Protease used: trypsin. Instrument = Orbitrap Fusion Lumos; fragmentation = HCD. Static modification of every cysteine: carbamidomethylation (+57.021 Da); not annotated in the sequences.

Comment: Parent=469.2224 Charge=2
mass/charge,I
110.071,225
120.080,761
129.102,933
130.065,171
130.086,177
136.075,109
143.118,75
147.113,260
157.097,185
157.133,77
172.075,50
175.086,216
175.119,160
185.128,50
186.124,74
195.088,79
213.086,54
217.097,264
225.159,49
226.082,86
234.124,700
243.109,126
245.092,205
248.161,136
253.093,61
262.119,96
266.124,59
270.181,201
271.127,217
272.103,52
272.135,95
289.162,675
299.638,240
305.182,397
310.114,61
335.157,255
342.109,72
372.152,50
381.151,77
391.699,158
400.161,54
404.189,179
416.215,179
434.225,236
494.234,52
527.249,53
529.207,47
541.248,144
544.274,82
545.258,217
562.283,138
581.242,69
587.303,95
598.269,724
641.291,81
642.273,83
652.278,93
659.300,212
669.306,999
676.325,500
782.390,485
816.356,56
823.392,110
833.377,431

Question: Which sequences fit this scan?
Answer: NFNQEGTK
Confidence: secure, 99%

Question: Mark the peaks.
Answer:
  129.102 y1-H2O
  120.080 imm. F
  234.124 a2
  676.325 y6
  305.182 y3
  147.113 y1
  434.225 y4
  545.258 y5-NH3
  659.300 y6-NH3
  245.092 b2-NH3
  416.215 y4-H2O
  130.086 y1-NH3
  562.283 y5
  248.161 y2
  823.392 y7
  262.119 b2
  544.274 y5-H2O
  372.152 NQE internal

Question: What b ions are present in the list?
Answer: b2.

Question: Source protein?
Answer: Kinesin-like protein KIF11 (KIF11, P52732), residues 785 to 792.

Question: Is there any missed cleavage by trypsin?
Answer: Missed cleavages: none.

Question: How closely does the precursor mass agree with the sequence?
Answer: m/z calculated: 469.2223. Resulting error: +0.1 ppm.